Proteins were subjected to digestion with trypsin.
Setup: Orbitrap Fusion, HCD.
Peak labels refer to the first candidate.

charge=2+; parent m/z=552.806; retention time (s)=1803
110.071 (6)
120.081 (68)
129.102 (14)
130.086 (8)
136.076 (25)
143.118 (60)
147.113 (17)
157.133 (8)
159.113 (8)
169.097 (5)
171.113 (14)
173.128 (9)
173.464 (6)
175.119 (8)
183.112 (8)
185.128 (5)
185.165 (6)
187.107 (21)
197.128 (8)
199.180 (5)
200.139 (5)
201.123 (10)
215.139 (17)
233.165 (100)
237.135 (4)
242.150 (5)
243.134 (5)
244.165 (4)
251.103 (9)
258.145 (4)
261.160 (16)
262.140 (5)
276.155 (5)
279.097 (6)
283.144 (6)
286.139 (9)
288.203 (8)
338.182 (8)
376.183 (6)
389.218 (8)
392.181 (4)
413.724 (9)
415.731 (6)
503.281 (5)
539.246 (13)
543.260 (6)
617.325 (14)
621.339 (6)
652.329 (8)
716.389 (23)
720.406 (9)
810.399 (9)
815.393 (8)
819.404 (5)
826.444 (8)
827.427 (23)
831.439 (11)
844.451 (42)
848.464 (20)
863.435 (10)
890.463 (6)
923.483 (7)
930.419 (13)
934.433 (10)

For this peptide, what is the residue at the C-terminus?
Lysine (K).

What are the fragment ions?
y1 (147.11), y2 (276.16), y4 (503.28), y5 (617.33), y6 (716.39), y7 (844.45), b2 (261.16), b3 (389.22), y1-H2O (129.10), y1-NH3 (130.09), y2-H2O (258.15), y7-H2O (826.44), y7-NH3 (827.43), y7-H2O^2 (413.72), a2 (233.17), int LE-CO (215.14), int IQ (242.15), int LE (243.13), Imm-F (120.08)

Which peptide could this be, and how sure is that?
FIQVNNLEK
Reliability: very strong, 99%
Could also be: none found

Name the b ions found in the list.
b2 and b3.

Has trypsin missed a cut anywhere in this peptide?
None.

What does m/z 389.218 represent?
Ion b3 is the peak at m/z 389.218: the first 3 residues (FIQ), charge 1+.

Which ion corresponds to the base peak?
The m/z 233.165 peak is a2, meaning the first 2 residues (FI), charge 1+, minus CO.